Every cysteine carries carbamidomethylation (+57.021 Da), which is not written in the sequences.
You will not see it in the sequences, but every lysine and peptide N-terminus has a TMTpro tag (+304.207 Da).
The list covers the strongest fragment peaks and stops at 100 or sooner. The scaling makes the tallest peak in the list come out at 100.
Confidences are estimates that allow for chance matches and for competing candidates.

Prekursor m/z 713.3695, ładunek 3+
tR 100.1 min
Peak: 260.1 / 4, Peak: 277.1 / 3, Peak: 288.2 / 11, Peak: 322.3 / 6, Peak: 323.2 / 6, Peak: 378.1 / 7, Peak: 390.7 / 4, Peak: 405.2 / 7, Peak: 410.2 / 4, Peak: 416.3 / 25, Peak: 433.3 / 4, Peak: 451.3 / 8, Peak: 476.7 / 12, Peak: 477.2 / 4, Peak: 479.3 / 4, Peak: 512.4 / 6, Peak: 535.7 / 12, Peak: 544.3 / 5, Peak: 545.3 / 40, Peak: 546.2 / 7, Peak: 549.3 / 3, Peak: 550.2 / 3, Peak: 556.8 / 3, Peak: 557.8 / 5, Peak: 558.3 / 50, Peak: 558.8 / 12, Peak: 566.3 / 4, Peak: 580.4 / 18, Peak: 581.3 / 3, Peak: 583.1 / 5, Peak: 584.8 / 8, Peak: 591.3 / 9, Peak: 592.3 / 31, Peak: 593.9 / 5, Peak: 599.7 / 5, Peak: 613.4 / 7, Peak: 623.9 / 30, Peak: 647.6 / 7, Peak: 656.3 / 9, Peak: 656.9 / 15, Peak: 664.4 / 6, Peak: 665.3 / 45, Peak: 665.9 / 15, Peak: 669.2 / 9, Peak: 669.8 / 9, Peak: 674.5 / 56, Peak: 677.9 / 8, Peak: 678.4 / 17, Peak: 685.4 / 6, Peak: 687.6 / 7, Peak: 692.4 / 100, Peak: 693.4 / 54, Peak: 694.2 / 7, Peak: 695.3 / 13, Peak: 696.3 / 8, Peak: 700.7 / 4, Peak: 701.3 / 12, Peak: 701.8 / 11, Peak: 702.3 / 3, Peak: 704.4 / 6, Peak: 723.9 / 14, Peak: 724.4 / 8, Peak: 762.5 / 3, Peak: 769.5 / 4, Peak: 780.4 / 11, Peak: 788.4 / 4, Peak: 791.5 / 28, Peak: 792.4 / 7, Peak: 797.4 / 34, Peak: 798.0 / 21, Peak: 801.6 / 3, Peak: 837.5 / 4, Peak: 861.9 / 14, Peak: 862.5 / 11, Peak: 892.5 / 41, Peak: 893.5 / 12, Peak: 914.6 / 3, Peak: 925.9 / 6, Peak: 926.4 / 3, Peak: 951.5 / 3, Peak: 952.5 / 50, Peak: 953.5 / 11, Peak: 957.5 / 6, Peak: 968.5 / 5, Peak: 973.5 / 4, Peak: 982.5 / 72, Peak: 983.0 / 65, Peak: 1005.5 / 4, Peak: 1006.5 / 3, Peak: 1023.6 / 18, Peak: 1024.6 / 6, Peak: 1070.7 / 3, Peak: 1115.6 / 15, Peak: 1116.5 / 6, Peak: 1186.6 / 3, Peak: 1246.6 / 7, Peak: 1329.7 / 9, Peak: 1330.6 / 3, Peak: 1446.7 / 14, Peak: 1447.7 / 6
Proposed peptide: GAFLSGDYMTVFEQIR (near certain)
Modified residues: only the fixed ones
Molecular formula: C91[13C]7H149N21[15N]2O28S
Mass error: +1.3 ppm
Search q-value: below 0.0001
Observed mass: 2137.087 Da
Order not fixed by the main ion series: G1-A2, L4-S5
Fragment matches: 288.2: y2 | 416.3: y3 | 545.3: y4 | 692.4: y5 | 791.5: y6 | 892.5: y7 | 1023.6: y8 | 512.4: y8^2+ | 1186.6: y9 | 593.9: y9^2+ | 433.3: b2 | 580.4: b3 | 780.4: b5 | 837.5: b6 | 952.5: b7 | 1115.6: b8 | 558.3: b8^2+ | 1246.6: b9 | 623.9: b9^2+ | 674.5: b10^2+ | 1446.7: b11 | 797.4: b12^2+ | 861.9: b13^2+ | 982.5: b15^2+ | 762.5: b5-H2O | 1329.7: b10-H2O | 665.3: b10-H2O^2+ | 405.2: a2 | 546.2: y4 iso1 | 581.3: b3 iso1 | 792.4: y6 iso1 | 893.5: y7 iso1 | 953.5: b7 iso1 | 1024.6: y8 iso1 | 1116.5: b8 iso1 | 1330.6: b10-H2O iso1 | 1447.7: b11 iso1

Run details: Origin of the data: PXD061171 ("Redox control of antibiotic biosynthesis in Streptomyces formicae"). This sample is of Streptomyces formicae origin. Recorded for this sample: material: whole-cell biomass; medium: SFM agar; time: 5 days growth. Proteolysis was carried out with trypsin. Peptides were fragmented with CID and the spectra were recorded on Orbitrap Eclipse. The fragment scans are low resolution (about ±0.5 m/z).